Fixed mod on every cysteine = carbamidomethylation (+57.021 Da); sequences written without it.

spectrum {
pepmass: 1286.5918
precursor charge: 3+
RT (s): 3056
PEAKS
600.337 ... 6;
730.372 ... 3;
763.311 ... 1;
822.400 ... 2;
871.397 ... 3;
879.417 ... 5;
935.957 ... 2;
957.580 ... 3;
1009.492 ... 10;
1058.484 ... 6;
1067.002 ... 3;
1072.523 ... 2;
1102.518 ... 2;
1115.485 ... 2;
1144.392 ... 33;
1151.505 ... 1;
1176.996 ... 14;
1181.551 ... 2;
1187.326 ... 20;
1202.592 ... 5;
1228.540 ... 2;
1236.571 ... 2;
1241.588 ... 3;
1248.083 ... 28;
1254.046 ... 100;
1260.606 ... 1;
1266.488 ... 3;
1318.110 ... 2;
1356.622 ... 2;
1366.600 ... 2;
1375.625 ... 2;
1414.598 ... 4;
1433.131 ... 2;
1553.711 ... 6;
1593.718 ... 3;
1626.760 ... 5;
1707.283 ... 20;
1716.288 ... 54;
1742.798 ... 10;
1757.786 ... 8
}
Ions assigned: 1716.288 y30-H3PO4++, 1742.798 b16+, 1009.492 y17-H3PO4++, 1553.711 y27-H3PO4++, 1058.484 y17++, 1202.592 y21-H3PO4++, 879.417 y15-H3PO4++, 957.580 y8+, 730.372 y12++, 1593.718 y27-H2O++, 871.397 y14++, 1067.002 y18-H3PO4++, 1241.588 b11+, 1356.622 b12+, 822.400 y14-H3PO4++, 1366.600 y23++, 935.957 y16-H3PO4++, 1102.518 y19-H3PO4++, 1151.505 y19++
Leading candidate: TVKPVENKDDDDSIADFLNS(+79.97)DEEEDRVSLQNLK
Conf.: highly likely
Molecular formula: C158H254N43O67P; Organism: Homo sapiens; Observed mass: 3856.754 Da

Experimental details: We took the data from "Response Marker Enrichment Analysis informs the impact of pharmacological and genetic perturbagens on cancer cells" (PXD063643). Origin (species): Homo sapiens. The sample: strain: P31/FUJ; material: acute myeloid leukaemia cell line cells; health: acute myeloid leukaemia; treatment: cytarabine; dose: 2 µM; time: 24 h; extract: phosphopeptide enrichment (TiO2). Proteins were subjected to digestion with trypsin. For these measurements the instrument was Q Exactive.